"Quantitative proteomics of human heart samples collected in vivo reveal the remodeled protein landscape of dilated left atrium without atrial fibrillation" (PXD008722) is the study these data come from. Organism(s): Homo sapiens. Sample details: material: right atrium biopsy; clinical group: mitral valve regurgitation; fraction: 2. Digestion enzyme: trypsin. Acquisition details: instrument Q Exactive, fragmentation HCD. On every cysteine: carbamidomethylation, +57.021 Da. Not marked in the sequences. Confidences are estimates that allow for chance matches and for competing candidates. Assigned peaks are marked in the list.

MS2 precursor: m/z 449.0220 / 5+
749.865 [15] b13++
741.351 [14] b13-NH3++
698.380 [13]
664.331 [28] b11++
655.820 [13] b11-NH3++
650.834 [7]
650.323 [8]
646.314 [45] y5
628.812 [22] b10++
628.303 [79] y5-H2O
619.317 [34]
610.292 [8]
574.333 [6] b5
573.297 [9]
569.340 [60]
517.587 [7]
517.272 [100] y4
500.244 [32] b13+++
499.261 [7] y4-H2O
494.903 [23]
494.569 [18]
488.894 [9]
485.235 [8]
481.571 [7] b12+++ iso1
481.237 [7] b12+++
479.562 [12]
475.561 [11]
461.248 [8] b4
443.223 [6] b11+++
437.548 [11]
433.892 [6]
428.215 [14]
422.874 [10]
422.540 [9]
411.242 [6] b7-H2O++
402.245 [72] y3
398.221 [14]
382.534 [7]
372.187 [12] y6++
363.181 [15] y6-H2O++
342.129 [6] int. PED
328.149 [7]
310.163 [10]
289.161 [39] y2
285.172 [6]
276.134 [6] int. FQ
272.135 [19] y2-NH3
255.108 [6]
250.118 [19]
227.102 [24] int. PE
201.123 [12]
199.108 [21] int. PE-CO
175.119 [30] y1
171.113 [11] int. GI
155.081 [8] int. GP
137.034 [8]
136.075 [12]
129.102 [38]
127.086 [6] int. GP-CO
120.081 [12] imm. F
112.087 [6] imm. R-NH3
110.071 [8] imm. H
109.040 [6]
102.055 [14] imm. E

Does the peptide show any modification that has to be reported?
No modification to report.

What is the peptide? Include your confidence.
KFQGIKHECQANGPEDLNR
Certainty: high

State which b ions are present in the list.
b4, b5, b10, b11, b12 and b13.